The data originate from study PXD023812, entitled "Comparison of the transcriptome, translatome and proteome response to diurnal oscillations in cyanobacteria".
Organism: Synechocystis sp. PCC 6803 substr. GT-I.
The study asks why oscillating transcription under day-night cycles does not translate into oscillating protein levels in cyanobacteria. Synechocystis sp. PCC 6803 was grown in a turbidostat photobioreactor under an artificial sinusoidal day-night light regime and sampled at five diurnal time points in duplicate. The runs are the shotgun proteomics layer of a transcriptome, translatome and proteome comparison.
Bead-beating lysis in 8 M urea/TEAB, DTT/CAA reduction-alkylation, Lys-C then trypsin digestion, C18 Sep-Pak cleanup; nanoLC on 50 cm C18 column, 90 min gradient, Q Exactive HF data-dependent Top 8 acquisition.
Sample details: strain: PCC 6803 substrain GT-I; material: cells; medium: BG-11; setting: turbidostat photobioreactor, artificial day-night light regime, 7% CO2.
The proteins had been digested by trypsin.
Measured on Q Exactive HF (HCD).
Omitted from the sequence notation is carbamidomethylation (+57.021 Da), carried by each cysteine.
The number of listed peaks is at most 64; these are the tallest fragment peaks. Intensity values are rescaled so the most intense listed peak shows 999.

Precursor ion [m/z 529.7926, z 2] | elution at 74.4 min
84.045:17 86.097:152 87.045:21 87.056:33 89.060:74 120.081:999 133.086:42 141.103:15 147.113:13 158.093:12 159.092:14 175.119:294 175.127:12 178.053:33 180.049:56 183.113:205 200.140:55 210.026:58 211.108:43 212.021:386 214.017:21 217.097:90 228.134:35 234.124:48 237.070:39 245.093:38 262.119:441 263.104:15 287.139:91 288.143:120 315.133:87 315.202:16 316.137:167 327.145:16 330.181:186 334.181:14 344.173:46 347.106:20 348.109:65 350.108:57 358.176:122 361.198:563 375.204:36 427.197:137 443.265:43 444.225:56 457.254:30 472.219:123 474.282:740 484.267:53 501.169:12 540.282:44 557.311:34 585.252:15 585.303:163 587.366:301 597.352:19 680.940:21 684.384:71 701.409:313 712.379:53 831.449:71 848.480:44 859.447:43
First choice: [Gln->pyro-Glu]-QVFNILWR (confidence 0.99)
Precursor mass error: -0.2 ppm; Intensity explained: 72%; Residues whose order the peaks leave open: Q1-V2
Matched peaks: 84.05 (a1), 86.10 (imm L/I), 87.06 (imm N), 120.08 (imm F), 158.09 (y1-NH3), 159.09 (imm W), 175.12 (y1), 183.11 (a2), 200.14 (int NI-CO), 211.11 (b2), 228.13 (int NI), 234.12 (int FN-CO), 262.12 (int FN), 330.18 (a3), 344.17 (y2-NH3), 358.18 (b3), 361.20 (y2), 375.20 (int FNI), 444.23 (a4), 457.25 (y3-NH3), 472.22 (b4), 474.28 (y3), 557.31 (a5), 585.30 (b5), 587.37 (y4), 684.38 (y5-NH3), 701.41 (y5), 831.45 (y6-NH3), 848.48 (y6)